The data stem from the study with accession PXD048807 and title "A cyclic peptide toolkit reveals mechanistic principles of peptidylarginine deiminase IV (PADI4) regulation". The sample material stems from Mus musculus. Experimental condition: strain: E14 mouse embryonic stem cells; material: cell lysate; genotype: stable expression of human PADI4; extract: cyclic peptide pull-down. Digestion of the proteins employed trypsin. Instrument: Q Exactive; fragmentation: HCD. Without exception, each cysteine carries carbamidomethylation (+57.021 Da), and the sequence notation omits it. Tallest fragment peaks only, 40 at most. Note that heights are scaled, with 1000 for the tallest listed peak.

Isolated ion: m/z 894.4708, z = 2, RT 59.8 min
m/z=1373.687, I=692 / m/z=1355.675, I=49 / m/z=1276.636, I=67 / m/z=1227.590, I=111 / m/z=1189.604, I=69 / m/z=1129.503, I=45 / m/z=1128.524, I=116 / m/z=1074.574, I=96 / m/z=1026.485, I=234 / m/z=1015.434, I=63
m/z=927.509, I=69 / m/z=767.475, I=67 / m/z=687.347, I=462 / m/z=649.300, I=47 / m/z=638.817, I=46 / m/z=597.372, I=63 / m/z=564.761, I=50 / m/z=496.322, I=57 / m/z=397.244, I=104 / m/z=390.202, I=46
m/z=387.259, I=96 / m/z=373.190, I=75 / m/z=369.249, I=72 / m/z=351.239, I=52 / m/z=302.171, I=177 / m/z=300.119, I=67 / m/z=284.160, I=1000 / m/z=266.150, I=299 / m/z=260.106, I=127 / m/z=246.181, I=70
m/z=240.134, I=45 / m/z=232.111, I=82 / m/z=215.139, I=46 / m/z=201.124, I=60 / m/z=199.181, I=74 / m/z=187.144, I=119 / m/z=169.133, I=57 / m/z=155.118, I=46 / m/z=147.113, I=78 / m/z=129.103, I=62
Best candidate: LSTLPSDFCGLTHLVK - 0.99
Chemical formula: C80H130N20O24S
Calculated mass: 1786.9288 Da
Mass error: -1.0 ppm
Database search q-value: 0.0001
Source protein: Leucine-rich repeat-containing protein 59 (Lrrc59, Q922Q8)
Observed mass: 1786.927 Da
Ion assignments:
m/z=1373.687, I=692 = y12 / m/z=1355.675, I=49 = y12-H2O / m/z=1276.636, I=67 = y11 / m/z=1227.590, I=111 = n/a / m/z=1189.604, I=69 = y10 / m/z=1129.503, I=45 = n/a / m/z=1128.524, I=116 = n/a / m/z=1074.574, I=96 = y9 / m/z=1026.485, I=234 = n/a / m/z=1015.434, I=63 = n/a
m/z=927.509, I=69 = y8 / m/z=767.475, I=67 = y7 / m/z=687.347, I=462 = y12^2 / m/z=649.300, I=47 = n/a / m/z=638.817, I=46 = y11^2 / m/z=597.372, I=63 = y5 / m/z=564.761, I=50 = n/a / m/z=496.322, I=57 = y4 / m/z=397.244, I=104 = b4-H2O / m/z=390.202, I=46 = n/a
m/z=387.259, I=96 = n/a / m/z=373.190, I=75 = n/a / m/z=369.249, I=72 = n/a / m/z=351.239, I=52 = n/a / m/z=302.171, I=177 = b3 / m/z=300.119, I=67 = int. PSD / m/z=284.160, I=1000 = b3-H2O / m/z=266.150, I=299 = n/a / m/z=260.106, I=127 = n/a / m/z=246.181, I=70 = y2
m/z=240.134, I=45 = n/a / m/z=232.111, I=82 = n/a / m/z=215.139, I=46 = int. TL / m/z=201.124, I=60 = b2 / m/z=199.181, I=74 = n/a / m/z=187.144, I=119 = int. TL-CO / m/z=169.133, I=57 = n/a / m/z=155.118, I=46 = n/a / m/z=147.113, I=78 = y1 / m/z=129.103, I=62 = y1-H2O